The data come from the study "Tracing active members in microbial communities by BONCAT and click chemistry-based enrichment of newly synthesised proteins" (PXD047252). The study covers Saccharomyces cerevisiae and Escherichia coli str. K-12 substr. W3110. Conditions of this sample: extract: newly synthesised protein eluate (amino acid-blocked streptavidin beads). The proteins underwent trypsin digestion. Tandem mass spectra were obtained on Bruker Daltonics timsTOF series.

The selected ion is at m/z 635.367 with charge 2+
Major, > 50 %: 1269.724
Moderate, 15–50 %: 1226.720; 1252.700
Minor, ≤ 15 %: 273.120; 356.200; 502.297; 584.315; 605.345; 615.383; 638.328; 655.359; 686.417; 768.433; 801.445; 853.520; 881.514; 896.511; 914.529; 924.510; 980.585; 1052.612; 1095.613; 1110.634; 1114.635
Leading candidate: [Carbamyl]-VGRIDAILVDR 0.85
Modifications: carbamylation on the N-terminus
Elemental formula: C54H96N18O17
Monoisotopic mass: 1268.7201 Da
Matched intensity: 79%
Cleavages seen: 8 of 10
Protein: L-cystine-binding protein TcyJ (tcyJ, P0AEM9)
Location: 188-198
Ion assignments: 1269.724 (precursor) | 1095.613 (b10) | 686.417 (y6) | 914.529 (y8) | 801.445 (y7) | 881.514 (b8) | 584.315 (b5) | 768.433 (b7) | 1110.634 (y10-NH3) | 502.297 (y4) | 638.328 (b6-NH3) | 980.585 (b9) | 356.200 (b3) | 853.520 (a8) | 896.511 (y8-H2O) | 1052.612 (y9-H2O) | 615.383 (y5) | 273.120 (y2-NH3)